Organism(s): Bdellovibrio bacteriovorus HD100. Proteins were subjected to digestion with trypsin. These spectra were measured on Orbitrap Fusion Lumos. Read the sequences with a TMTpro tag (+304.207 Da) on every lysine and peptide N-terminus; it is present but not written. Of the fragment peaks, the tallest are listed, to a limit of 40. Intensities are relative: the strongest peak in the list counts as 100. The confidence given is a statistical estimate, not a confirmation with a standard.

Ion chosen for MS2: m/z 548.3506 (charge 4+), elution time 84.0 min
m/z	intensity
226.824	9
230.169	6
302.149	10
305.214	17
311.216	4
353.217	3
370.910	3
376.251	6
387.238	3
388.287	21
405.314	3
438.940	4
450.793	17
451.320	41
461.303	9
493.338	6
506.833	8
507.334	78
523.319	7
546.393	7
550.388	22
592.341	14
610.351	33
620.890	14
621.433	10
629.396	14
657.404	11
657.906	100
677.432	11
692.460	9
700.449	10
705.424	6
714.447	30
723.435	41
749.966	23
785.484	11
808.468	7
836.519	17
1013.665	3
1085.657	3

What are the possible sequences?
YKIPFGIAAIGK - very high

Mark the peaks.
* 451.320 = y1+ +K
* 311.216 = y3++ +IG
* 692.460 = y4+ +A
* 450.793 = b2++ +YK
* 1013.665 = b3+ +I
* 507.334 = b3++
* 629.396 = b5++ +PF
* 657.906 = b6++ +G
* 714.447 = b7++ +I
* 749.966 = b8++ +A
* 785.484 = b9++ +A
* 302.149 = int PFG
* 546.393 = int KI
* 305.214 = tag ion
Apparently also in the isolation window: AFSILLKEEVK, charge 4, m/z 548.10; its peaks: b2+ 523.319, y2+ 550.388, b3+ 610.351, b4+ 723.435, y4+ 808.468, b5+ 836.519